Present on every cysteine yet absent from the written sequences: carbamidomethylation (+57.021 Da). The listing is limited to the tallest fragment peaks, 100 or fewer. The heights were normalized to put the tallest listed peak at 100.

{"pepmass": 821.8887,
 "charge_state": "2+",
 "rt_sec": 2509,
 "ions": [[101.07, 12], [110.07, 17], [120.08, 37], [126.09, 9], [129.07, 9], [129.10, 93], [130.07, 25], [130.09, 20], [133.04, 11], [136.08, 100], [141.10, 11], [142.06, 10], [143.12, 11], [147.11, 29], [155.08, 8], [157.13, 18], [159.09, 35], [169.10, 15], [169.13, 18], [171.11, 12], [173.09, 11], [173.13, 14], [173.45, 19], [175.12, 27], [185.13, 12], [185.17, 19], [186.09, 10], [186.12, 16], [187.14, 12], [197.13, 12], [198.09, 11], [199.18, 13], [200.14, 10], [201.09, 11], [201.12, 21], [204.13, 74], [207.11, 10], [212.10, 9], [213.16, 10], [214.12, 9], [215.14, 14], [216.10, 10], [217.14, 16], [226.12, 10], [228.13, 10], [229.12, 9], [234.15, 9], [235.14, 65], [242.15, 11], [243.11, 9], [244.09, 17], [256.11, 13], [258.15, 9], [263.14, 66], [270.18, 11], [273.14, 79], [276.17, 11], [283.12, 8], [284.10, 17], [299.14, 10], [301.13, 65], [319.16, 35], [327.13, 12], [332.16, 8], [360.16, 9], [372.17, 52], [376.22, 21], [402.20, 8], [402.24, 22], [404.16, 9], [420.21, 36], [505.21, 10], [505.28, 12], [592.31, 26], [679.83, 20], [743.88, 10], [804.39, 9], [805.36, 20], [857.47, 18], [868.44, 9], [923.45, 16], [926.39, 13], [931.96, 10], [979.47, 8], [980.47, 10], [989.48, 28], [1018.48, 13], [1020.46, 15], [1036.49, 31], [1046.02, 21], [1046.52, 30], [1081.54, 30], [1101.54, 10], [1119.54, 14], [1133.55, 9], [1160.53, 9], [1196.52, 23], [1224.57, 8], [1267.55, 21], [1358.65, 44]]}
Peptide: YVIACGGCAVSGGPFK
Certainty: almost certain, 99%
Mods: only the fixed ones
Molecular formula: C72H111N19O21S2
Calculated monoisotopic mass: 1641.7643 Da
Explained intensity: 31%
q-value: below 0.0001
Peak assignments: 147.11 y(1); 505.28 y(5); 592.31 y(6); 979.47 y(10); 1036.49 y(11); 1196.52 y(12); 1267.55 y(13); 263.14 b(2); 376.22 b(3); 129.10 y(1)-H2O; 130.09 y(1)-NH3; 276.17 y(2)-H2O; 1018.48 y(11)-H2O; 235.14 a(2); 212.10 GGP internal; 258.15 AVS internal; 120.08 imm. F; 133.04 imm. C(cam); 136.08 imm. Y; 980.47 y(10) 13C

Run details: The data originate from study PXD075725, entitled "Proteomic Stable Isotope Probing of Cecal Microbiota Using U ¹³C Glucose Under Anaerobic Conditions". Conditions of this sample: organism: mouse cecal microbiota; treatment: 100% U-13C glucose labelling; medium: deoxygenated M9 medium with 0.3 g/L sodium thioglycolate; setting: anaerobic incubation. Peptides were produced with trypsin as the protease. Fragmentation by HCD; spectra measured on Orbitrap Fusion Lumos.